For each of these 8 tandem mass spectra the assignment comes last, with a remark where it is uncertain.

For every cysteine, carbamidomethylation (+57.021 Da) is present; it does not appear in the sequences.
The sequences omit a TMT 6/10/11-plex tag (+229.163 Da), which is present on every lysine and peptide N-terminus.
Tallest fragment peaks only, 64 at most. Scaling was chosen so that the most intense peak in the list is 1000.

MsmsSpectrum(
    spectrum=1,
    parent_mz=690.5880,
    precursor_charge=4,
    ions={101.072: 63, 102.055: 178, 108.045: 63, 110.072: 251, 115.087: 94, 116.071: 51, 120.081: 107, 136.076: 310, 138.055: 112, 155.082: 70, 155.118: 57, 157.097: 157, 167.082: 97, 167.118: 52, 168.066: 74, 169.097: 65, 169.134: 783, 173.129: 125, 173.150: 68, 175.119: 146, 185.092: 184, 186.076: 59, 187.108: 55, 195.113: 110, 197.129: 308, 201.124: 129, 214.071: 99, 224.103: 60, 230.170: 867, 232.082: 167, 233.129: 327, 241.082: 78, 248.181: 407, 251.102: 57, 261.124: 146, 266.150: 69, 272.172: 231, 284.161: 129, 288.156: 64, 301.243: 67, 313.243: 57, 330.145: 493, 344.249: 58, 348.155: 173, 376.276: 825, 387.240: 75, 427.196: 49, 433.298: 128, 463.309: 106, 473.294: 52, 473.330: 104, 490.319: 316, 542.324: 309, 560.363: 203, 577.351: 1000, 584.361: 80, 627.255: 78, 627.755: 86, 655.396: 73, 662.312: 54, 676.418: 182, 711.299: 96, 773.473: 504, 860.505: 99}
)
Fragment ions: nothing assigned
Candidates, best first: no reliable match

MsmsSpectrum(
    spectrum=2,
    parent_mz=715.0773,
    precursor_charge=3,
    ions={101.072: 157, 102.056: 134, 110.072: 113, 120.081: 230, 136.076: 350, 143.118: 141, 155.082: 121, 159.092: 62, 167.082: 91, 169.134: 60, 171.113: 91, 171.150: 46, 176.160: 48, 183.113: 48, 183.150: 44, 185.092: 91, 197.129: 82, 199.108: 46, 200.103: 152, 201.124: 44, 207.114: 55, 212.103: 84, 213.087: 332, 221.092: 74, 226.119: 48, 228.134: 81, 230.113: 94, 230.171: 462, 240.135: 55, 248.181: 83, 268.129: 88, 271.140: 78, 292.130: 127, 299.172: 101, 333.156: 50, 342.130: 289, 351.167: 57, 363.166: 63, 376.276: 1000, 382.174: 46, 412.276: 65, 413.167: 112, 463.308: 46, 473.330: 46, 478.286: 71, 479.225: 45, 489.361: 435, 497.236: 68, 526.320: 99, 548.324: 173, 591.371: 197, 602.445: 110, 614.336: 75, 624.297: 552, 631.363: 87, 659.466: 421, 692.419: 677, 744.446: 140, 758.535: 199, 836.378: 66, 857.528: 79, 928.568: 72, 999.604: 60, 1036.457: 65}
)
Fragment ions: 376.276 is y1+ +K, 489.361 is y2+ +L, 602.445 is y3+ +I, 659.466 is y4+ +G, 758.535 is y5+ +V, 478.286 is b2+ +FT, 591.371 is b3+ +I, 692.419 is b4+ +T, 101.072 is Q immonium, 120.081 is F immonium, 230.171 is cleaved tag
Candidates, best first:
- FTITPS(ph)TTQVVGILK [45%]
- FTITPST(ph)TQVVGILK [25%]
- FTITPSTT(ph)QVVGILK [20%]
Too few site-determining ions to place the modification firmly.
From protein: F-actin-capping protein subunit alpha-2 (CAPZA2, P47755); Residues: 179-193

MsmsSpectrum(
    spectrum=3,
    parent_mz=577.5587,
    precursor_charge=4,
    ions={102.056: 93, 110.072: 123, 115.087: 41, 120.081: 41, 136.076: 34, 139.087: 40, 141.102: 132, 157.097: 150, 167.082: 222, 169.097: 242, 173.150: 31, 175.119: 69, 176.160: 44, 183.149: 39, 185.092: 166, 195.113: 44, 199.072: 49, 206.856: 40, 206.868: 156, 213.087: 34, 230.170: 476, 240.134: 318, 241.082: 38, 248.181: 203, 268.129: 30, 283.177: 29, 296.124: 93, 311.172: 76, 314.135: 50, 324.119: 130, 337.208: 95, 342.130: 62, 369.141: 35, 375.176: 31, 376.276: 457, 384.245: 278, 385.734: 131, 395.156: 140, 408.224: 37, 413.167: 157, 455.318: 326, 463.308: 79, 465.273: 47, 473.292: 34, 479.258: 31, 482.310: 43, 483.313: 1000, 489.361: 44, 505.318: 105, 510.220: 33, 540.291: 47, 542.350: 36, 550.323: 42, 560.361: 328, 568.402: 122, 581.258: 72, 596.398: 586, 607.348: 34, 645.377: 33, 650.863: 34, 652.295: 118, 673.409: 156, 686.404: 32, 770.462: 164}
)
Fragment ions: 376.276 is y1+ +K, 463.308 is y2+ +S, 560.361 is y3+ +P, 384.245 is b2+ +PG, 483.313 is b3+ +V, 596.398 is b4+ +I, 542.350 is y3-H2O+, 686.404 is y5-H3PO4+, 465.273 is y7-H3PO4++, 550.323 is y9-H3PO4++, 607.348 is y10-H3PO4++, 650.863 is y11-H3PO4++, 455.318 is a3+, 568.402 is a4+, 296.124 is int(PSE-H2O), 314.135 is int(PSE), 102.056 is E immonium, 230.170 is cleaved tag
Candidates, best first:
- PGVIPSESNGLSRGS(ph)PSK [80%]
- PGVIPSESNGLS(ph)RGSPSK [15%]
Too few site-determining ions to place the modification firmly.
From protein: Ubiquitin carboxyl-terminal hydrolase 1 (USP1, O94782); Residues: 2-19

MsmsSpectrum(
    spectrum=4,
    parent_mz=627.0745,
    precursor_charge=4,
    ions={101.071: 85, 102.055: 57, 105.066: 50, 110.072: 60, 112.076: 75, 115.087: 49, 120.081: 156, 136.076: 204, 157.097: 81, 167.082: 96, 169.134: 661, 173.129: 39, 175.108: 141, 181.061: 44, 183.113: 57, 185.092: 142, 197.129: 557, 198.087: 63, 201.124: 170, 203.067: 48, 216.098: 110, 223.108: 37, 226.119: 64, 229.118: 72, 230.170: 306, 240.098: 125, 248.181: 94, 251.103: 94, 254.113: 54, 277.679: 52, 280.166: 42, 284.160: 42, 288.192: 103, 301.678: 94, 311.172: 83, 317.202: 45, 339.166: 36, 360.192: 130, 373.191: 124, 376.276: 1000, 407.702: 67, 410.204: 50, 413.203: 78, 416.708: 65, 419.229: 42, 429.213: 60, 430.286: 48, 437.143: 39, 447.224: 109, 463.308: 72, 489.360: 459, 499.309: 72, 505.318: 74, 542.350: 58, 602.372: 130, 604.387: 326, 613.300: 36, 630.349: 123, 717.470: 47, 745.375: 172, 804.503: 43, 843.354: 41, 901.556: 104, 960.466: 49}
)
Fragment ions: 376.276 is y1+ +K, 489.360 is y2+ +L, 604.387 is y3+ +D, 717.470 is y4+ +I, 804.503 is y5+ +S, 901.556 is y6+ +P, 317.202 is b1+ +S, 430.286 is b2+ +L, 843.354 is b5+ +S(ph)MD, 499.309 is b3-H3PO4+, 630.349 is b4-H3PO4+, 745.375 is b5-H3PO4+, 960.466 is b7-H3PO4+, 360.192 is int(PVY), 413.203 is int(PSID), 447.224 is int(PVYS), 101.071 is Q immonium, 136.076 is Y immonium, 230.170 is cleaved tag
Candidates, best first:
- SLS(ph)MDSQVPVYSPSIDLK picked at isotope +1 [99%]
Monoisotopic mass: 2503.2687 Da; Matched intensity: 44%; Backbone bonds with an ion: 9 of 17; From protein: Zinc finger and BTB domain-containing protein 21 (ZBTB21, Q9ULJ3); Residues: 343-360; Residues whose order the peaks leave open: S3-D5, S6-S12

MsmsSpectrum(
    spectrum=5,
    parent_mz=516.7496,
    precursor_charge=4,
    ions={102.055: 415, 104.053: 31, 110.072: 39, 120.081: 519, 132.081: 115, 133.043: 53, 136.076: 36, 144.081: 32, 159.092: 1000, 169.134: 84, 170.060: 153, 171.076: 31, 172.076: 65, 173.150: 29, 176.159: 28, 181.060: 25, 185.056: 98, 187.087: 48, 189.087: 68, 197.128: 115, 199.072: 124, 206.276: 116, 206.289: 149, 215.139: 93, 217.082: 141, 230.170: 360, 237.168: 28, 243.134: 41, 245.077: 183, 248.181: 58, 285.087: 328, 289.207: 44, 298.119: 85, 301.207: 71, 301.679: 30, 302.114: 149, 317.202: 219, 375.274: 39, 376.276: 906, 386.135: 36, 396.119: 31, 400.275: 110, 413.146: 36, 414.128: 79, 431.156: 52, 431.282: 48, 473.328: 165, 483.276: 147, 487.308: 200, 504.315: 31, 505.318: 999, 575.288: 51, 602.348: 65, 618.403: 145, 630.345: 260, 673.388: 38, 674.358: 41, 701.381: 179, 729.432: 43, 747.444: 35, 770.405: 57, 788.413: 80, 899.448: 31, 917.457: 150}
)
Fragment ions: nothing assigned
Candidates, best first: unknown

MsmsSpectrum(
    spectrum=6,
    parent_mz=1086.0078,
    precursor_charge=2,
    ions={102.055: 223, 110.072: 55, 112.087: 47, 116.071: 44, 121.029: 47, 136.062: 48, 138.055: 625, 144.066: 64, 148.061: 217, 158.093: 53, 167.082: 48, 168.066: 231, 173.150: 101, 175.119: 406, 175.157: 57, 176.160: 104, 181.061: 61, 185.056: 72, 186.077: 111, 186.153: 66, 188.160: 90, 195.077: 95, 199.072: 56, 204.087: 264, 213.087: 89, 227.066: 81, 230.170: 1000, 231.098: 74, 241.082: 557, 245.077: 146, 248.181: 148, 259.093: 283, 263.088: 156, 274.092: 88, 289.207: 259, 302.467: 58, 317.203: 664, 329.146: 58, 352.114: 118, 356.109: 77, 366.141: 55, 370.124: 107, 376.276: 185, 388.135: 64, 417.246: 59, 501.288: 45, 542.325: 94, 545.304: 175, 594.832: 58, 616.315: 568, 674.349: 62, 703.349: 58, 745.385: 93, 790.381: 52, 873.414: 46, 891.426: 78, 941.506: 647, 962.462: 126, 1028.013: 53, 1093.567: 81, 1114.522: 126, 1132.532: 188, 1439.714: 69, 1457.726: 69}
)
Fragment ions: 175.119 is y1+ +R, 417.246 is y3+ +IE, 545.304 is y4+ +Q, 674.349 is y5+ +E, 745.385 is y6+ +A, 941.506 is y8+ +PV, 317.203 is b1+ +S, 501.288 is b3+ +PS, 616.315 is b4+ +D, 703.349 is b5+ +S, 790.381 is b6+ +S, 891.426 is b7+ +T, 962.462 is b8+ +A, 158.093 is y1-NH3+, 1457.726 is y14-H3PO4+, 873.414 is b7-H2O+, 1132.532 is b10-H3PO4+, 289.207 is a1+, 329.146 is int(AEQ), 102.055 is E immonium, 112.087 is R-NH3 immonium, 230.170 is cleaved tag
Candidates, best first:
- SPSDSSTAST(ph)PVAEQIER [65%]
- SPSDSSTAS(ph)TPVAEQIER [30%]
Too few site-determining ions to place the modification firmly.
From protein: Drebrin (DBN1, Q16643); Residues: 337-354

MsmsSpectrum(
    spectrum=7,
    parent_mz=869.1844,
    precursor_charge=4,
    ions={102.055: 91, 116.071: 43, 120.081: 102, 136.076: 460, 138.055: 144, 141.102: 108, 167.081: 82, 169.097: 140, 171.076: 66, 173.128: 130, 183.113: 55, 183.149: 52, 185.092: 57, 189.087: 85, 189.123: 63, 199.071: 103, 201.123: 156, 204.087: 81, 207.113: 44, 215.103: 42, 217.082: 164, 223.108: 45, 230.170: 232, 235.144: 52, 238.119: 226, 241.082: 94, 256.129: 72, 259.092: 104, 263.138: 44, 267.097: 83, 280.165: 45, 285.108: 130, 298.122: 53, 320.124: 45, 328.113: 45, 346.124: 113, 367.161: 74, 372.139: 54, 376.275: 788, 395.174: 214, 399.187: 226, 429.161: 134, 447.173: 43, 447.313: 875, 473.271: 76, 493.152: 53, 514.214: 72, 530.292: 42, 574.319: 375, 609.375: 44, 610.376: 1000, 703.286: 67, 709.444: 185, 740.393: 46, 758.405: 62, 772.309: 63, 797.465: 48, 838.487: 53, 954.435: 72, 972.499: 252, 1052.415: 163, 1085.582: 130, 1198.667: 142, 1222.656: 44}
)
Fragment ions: nothing assigned
Candidates, best first: no peptide assigned

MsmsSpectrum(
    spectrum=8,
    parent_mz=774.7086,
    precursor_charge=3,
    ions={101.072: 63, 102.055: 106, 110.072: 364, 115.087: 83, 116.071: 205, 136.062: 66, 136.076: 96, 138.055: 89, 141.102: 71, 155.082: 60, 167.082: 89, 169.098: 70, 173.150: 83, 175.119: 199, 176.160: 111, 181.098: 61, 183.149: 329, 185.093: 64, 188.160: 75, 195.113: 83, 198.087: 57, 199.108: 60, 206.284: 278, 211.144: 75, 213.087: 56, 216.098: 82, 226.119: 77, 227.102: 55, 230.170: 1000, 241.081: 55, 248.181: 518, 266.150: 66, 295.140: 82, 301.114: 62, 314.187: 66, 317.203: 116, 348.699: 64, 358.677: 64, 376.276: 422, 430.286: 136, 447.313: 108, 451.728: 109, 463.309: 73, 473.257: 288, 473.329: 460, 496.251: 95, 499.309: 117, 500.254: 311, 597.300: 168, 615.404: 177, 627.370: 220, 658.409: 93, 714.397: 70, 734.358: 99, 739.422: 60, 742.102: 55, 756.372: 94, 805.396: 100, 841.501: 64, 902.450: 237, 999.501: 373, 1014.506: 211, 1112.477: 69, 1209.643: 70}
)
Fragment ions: nothing assigned
Candidates, best first: no reliable match

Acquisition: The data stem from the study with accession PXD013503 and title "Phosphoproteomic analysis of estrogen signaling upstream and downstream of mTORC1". Biological source: Homo sapiens. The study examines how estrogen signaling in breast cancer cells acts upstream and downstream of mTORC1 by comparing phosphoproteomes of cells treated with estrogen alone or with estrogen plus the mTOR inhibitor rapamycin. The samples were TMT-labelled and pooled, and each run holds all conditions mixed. Cells digested with trypsin, TMT-labelled, phosphopeptide-enriched and fractionated; LC-MS/MS on a Q Exactive. Instrument | Q Exactive.